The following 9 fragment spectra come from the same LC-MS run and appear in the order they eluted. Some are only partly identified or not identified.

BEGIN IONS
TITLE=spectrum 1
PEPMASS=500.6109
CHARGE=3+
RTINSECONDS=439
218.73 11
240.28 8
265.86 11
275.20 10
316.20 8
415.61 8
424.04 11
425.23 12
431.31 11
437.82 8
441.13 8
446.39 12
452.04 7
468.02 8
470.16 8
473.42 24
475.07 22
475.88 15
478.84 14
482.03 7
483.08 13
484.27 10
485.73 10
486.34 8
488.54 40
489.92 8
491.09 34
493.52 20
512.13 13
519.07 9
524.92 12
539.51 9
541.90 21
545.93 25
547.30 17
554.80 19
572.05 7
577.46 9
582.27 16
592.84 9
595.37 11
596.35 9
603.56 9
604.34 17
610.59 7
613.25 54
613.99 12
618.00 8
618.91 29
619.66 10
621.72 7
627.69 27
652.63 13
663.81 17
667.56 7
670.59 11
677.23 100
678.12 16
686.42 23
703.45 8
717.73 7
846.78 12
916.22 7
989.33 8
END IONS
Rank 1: FVQHHKATFEKK [probable]
Mods: none
Share of listed intensity explained: 21%
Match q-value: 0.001
Taxon: Trichococcus patagoniensis
Marked peaks:
275.20  y2
512.13  b4
613.25  b10^2+
627.69  y10^2+
677.23  y11^2+ or b11^2+

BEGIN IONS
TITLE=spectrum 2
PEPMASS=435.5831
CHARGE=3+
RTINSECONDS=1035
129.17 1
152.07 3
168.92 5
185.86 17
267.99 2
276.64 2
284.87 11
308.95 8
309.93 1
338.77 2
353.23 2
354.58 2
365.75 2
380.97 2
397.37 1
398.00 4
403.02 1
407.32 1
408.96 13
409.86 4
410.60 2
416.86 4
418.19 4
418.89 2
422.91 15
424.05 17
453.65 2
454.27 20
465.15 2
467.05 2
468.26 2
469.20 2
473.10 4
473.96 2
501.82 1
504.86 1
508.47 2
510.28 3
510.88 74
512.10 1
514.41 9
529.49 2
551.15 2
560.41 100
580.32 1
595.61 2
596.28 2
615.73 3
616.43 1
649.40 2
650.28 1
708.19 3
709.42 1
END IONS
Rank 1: RKLTPLEEYR [likely]
Marked peaks:
284.87  b2
398.00  b3
454.27  y7^2+
467.05  y3
510.88  y8^2+

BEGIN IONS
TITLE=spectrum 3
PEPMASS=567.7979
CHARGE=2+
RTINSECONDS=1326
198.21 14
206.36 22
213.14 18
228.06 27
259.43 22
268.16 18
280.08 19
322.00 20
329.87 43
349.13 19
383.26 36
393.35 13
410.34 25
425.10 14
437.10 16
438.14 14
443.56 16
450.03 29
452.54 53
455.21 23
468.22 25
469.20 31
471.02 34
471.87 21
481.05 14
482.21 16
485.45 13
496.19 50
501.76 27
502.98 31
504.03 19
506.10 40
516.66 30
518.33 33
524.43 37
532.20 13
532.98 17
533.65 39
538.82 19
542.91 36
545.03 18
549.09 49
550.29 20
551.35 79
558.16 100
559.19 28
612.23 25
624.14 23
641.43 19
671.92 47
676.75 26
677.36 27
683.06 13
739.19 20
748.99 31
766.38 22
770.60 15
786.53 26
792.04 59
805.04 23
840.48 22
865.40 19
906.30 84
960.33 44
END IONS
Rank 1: NSGAEGLLVM(ox)K [probable]
Mods: oxidation on M10
Share of listed intensity explained: 4%
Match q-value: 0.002
Taxon: Trichococcus patagoniensis
Marked peaks:
329.87  b4
506.10  y4

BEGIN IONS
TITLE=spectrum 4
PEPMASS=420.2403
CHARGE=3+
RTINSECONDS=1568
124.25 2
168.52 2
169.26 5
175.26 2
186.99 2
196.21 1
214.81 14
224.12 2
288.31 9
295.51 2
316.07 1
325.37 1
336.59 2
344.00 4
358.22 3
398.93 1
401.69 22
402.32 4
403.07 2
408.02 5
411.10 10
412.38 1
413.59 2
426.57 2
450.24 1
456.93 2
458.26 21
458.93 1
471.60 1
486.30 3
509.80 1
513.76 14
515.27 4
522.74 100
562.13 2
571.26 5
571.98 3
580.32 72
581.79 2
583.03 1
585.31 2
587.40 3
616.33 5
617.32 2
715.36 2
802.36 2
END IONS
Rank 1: VDELSKGLELR [confident]
Mods: none
Share of listed intensity explained: 79%
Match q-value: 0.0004
Taxon: Trichococcus patagoniensis
Marked peaks:
175.26  y1
186.99  a2
214.81  b2
288.31  y2
344.00  b3
358.22  y6^2+
401.69  y7^2+
458.26  y8^2+
486.30  b9^2+
513.76  y9-H2O^2+
522.74  y9^2+
571.26  y10-H2O^2+
580.32  y10^2+
587.40  y5
715.36  y6

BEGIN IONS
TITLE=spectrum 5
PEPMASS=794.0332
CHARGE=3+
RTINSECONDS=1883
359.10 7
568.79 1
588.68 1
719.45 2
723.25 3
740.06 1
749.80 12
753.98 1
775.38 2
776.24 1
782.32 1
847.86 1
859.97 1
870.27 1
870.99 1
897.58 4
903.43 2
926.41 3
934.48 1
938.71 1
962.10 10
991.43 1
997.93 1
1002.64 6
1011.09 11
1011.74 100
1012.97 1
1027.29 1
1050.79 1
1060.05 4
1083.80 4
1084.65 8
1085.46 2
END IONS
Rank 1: TDKAGSYHFEWDKEVEVPQD [probable]
Mods: none
Share of listed intensity explained: 74%
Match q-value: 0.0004
Taxon: Trichococcus patagoniensis
Marked peaks:
359.10  y3
723.25  b7
749.80  b19^3+
897.58  b15^2+
926.41  y8-NH3
962.10  b16^2+
1002.64  b17-H2O^2+
1011.74  b17^2+
1060.05  b18^2+

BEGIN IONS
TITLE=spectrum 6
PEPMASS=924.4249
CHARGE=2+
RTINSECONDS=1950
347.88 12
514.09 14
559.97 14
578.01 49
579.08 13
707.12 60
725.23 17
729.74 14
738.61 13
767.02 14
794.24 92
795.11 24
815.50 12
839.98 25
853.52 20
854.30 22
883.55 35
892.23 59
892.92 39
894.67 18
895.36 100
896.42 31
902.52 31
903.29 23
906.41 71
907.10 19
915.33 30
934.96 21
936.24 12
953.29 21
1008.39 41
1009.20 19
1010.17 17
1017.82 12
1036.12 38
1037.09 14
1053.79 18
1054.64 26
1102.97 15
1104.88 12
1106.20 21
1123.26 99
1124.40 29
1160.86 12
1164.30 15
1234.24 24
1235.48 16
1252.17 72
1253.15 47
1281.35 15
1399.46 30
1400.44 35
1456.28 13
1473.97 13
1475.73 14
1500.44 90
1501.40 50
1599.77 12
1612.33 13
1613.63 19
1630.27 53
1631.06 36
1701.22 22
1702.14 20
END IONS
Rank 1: M(ox)TVTFEDLTSEGM(ox)GVAK [confident]
Mods: oxidation on M1 and oxidation on M13
Share of listed intensity explained: 56%
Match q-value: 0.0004
Taxon: Trichococcus patagoniensis
Marked peaks:
347.88  b3
559.97  y6-H2O
578.01  y6
579.08  y6 iso1
707.12  y7
725.23  b6
794.24  y8
795.11  y8 iso1
839.98  b7
895.36  y9
896.42  y9 iso1
915.33  precursor-H2O^2+
953.29  b8
1008.39  y10
1009.20  y10 iso1
1106.20  y11-NH3
1123.26  y11
1124.40  y11 iso1
1252.17  y12
1253.15  y12 iso1
1399.46  y13
1456.28  b13-H2O
1500.44  y14
1501.40  y14 iso1
1599.77  y15
1630.27  b15

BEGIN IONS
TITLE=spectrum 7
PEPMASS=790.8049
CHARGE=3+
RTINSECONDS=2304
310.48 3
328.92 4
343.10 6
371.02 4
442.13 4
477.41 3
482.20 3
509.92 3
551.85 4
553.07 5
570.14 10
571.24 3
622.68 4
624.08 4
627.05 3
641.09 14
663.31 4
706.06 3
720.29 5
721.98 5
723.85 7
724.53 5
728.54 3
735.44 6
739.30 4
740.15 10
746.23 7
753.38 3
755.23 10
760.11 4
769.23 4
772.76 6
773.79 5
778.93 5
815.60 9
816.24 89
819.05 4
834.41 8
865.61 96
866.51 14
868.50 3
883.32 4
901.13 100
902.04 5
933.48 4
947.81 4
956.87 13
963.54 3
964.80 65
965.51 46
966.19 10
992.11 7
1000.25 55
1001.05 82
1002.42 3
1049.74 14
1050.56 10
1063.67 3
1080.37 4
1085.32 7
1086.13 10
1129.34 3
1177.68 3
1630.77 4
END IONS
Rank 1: ISAVAQAVPVGSILTPHLKELAR [confident]
Mods: none
Share of listed intensity explained: 62%
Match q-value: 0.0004
Taxon: Trichococcus patagoniensis
Marked peaks:
343.10  a4
371.02  b4
442.13  b5
482.20  y8^2+
553.07  b6-NH3
570.14  b6
571.24  b6 iso1
624.08  b7-NH3
641.09  b7
740.15  b8
816.24  y15^2+
865.61  y16^2+
901.13  y17^2+
963.54  y8
964.80  y18^2+
1001.05  y19^2+
1049.74  y20^2+
1080.37  b12
1086.13  y21^2+
1177.68  y10
1630.77  y15

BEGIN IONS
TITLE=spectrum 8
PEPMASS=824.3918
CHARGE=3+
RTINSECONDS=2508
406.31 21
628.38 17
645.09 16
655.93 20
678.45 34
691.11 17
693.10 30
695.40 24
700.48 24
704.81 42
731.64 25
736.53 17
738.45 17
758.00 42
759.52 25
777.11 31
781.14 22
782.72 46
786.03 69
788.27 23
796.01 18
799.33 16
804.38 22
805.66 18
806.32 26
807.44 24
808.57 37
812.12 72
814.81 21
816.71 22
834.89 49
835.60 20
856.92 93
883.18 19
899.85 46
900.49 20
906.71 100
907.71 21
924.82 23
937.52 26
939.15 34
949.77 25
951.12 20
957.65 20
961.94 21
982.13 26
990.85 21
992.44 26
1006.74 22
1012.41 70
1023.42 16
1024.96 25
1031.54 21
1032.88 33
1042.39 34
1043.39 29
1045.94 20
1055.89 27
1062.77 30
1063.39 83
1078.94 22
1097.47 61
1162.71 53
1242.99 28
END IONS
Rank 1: ALGDNMGVAAYPTIDFGSGEVQMK [probable]
Mods: none
Share of listed intensity explained: 20%
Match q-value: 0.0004
Taxon: Trichococcus patagoniensis
Marked peaks:
406.31  y3
691.11  y6
704.81  y13^2+
900.49  b10
906.71  y17^2+
1063.39  b11
1097.47  y10
1162.71  b23^2+

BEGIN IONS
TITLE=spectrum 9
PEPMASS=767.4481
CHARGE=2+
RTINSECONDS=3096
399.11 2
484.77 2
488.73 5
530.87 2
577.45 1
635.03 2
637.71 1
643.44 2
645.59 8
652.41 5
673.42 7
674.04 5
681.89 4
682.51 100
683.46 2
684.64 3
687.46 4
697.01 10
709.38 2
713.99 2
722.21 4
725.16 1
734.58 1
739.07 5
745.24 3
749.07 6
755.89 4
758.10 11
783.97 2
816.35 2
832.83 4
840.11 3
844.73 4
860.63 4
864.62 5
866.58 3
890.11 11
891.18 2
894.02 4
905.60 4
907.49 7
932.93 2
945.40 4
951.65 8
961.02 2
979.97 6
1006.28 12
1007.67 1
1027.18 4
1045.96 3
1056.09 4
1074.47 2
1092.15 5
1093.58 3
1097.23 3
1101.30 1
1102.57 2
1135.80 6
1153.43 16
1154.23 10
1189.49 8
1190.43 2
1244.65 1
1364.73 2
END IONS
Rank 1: GIPIFTFINKLDR [confident]
Mods: none
Share of listed intensity explained: 38%
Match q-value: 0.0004
Taxon: Trichococcus patagoniensis
Marked peaks:
682.51  y11^2+
1006.28  y8
1153.43  y9
1154.23  y9 iso1

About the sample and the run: The sample originates from Trichococcus patagoniensis. The sample: strain: DSM 18806T; material: cells; treatment: growth at 0 °C; extract: French press lysate, in-gel tryptic digest; fraction: gel slice b. The peptides result from digestion with trypsin. Fragmentation was carried out by CID, with LTQ Orbitrap as the instrument. Fragments were measured at unit resolution, so match them within 0.5 m/z.